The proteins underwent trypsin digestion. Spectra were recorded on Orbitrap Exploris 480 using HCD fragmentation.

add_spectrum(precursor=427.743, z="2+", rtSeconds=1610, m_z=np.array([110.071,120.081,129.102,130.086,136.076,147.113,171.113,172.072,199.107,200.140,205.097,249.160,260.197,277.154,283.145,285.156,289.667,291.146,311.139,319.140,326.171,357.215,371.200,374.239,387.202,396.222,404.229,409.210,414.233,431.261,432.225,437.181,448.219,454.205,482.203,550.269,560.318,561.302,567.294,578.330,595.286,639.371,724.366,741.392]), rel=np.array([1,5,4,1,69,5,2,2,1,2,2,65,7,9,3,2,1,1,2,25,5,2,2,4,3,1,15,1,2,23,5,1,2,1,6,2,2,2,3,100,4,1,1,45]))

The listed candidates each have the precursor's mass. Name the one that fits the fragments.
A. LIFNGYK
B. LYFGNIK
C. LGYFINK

(B)
Matched b and y fragment ions: 4 for A, 10 for B and 5 for C.

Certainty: 0.99
What each peak is: 120.081 (Imm-F) | 129.102 (y1-18) | 130.086 (y1-17) | 136.076 (Imm-Y) | 147.113 (y1) | 172.072 (internal GN) | 205.097 (internal FG) | 249.160 (a2) | 260.197 (y2) | 277.154 (b2) | 283.145 (internal YF-28) | 285.156 (internal GNI) | 289.667 (y5(2+)) | 311.139 (internal YF) | 319.140 (internal FGN) | 357.215 (y3-17) | 371.200 (y6(2+)) | 374.239 (y3) | 414.233 (y4-17) | 431.261 (y4) | 432.225 (internal FGNI) | 482.203 (internal YFGN) | 561.302 (y5-17) | 567.294 (a5) | 578.330 (y5) | 595.286 (b5) | 724.366 (y6-17) | 741.392 (y6)